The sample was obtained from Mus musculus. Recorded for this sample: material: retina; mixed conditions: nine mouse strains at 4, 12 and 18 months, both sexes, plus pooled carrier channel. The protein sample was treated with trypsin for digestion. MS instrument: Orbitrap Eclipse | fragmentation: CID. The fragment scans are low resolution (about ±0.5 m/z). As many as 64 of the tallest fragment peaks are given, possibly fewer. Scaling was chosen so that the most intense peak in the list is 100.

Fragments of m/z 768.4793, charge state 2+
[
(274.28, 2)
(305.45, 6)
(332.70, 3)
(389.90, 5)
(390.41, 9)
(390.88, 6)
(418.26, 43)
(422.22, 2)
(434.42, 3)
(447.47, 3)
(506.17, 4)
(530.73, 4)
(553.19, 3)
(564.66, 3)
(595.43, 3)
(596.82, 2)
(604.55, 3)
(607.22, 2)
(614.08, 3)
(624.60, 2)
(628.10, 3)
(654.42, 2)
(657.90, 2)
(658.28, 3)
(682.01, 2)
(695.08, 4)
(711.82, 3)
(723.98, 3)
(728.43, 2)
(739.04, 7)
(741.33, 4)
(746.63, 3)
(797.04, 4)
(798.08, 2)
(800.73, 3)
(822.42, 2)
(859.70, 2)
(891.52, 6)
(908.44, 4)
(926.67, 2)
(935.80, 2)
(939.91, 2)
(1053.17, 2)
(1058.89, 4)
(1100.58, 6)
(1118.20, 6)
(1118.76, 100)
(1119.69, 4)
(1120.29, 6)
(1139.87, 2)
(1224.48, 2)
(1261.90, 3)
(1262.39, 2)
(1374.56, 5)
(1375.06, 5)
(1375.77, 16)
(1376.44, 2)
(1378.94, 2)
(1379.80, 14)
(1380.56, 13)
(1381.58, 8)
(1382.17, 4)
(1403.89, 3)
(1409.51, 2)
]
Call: (tmtpro)-IPILSTFLTAR
Probability: 90%
Elemental formula: C66[13C]7H123N15[15N]2O18; Bonds covered: 4 of 10; Protein match: Neurochondrin (Ncdn, Q9Z0E0); Taxon: Mus musculus; Neutral mass: 1534.944 Da
Marked peaks:
607.22  y5
908.44  y8 +LST
1118.76  y10 +PI
418.26  b1 +(tmtpro)-I
741.33  b4 +PIL
1100.58  y10-H2O
390.41  a1
1119.69  y10 M+1